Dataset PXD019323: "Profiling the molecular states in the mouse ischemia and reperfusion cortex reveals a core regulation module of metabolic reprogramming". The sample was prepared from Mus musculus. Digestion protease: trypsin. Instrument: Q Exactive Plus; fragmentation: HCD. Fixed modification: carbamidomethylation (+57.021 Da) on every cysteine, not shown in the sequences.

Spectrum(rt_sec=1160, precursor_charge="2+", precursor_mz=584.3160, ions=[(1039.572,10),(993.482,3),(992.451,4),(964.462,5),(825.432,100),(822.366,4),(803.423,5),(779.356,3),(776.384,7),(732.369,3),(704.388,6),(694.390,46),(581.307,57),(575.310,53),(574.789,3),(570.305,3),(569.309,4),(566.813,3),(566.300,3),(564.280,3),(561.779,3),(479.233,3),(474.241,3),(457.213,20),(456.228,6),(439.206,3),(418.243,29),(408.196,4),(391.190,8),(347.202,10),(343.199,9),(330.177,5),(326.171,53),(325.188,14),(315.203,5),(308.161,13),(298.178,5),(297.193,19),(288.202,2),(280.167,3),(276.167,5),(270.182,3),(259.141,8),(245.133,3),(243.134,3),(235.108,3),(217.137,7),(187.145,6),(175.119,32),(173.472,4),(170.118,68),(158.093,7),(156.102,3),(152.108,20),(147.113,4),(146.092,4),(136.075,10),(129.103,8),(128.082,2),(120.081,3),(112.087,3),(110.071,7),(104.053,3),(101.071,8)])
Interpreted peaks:
175.119 y1
276.167 y2
347.202 y3
418.243 y4
581.307 y5
694.390 y6
825.432 y7
1039.572 y8
343.199 b2
474.241 b3
158.093 y1-NH3
259.141 y2-NH3
330.177 y3-NH3
564.280 y5-NH3
325.188 b2-H2O
326.171 b2-NH3
456.228 b3-H2O
457.213 b3-NH3
569.309 b4-H2O
803.423 b6-H2O
101.071 a1
315.203 a2
575.310 parent-H2O^2+
217.137 internal ML-CO
235.108 internal YA
245.133 internal ML
408.196 internal MLY
479.233 internal MLYA
104.053 immonium M
112.087 immonium R-NH3
136.075 immonium Y
Rank 1: QK(hib)MLYAATR
Estimated confidence: good, 90%
Elemental formula: C51H86N14O15S; Calculated mass: 1166.6118 Da; Intensity explained: 69%; Bonds covered: 8 of 8; Measured neutral mass: 1166.617 Da; Residues the ladder does not order: none